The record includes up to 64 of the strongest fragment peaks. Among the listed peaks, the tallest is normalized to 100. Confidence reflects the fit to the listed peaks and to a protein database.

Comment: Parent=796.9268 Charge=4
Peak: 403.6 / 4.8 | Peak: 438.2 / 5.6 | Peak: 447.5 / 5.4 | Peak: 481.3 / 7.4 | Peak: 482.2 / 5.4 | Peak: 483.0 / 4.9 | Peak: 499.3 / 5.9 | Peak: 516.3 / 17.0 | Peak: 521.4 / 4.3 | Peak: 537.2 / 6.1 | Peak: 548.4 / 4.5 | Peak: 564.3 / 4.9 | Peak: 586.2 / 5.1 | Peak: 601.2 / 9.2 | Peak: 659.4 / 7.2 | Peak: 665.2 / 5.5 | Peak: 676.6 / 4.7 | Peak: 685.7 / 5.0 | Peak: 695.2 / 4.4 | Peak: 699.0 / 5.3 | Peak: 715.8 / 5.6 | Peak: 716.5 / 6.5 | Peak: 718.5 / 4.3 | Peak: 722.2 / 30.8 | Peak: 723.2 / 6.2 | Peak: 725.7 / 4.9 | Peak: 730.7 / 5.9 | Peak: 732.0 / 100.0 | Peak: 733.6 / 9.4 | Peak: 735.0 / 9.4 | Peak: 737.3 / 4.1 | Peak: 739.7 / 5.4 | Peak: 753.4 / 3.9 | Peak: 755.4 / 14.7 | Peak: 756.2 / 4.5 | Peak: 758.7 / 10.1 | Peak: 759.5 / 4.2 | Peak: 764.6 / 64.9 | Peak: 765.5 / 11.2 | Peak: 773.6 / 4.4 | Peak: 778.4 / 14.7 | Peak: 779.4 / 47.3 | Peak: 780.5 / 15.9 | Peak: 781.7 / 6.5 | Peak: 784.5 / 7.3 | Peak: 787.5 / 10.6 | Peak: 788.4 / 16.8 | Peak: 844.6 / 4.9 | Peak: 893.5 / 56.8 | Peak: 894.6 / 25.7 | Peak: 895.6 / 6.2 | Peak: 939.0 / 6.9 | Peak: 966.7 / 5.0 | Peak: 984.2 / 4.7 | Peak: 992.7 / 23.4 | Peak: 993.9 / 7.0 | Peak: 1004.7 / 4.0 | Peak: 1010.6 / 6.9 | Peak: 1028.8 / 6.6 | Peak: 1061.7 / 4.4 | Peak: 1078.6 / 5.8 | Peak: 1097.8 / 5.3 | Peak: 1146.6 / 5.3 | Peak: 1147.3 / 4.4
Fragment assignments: 659.4: y6, 893.5: y8 +PH, 844.6: b7, 764.6: b22+++, 778.4: y7-H2O, 779.4: y7-NH3, 601.2: b10++ or y11++, 758.7: y15++ or b22-H2O+++, 780.5: y7-NH3 13C
Candidates, best first:
#1 RPVRPHTVEKPVPSSSGGDAHVPHGSQVIR picked at isotope +1: 0.35
#2 something unlisted: 0.65

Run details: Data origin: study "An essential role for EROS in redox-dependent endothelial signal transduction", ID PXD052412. Origin (species): Homo sapiens. The sample: strain: HUVEC; material: cells. Proteins were subjected to digestion with trypsin. Instrument = LTQ Orbitrap Elite; fragmentation = CID. Fragment m/z values are accurate only to about 0.5.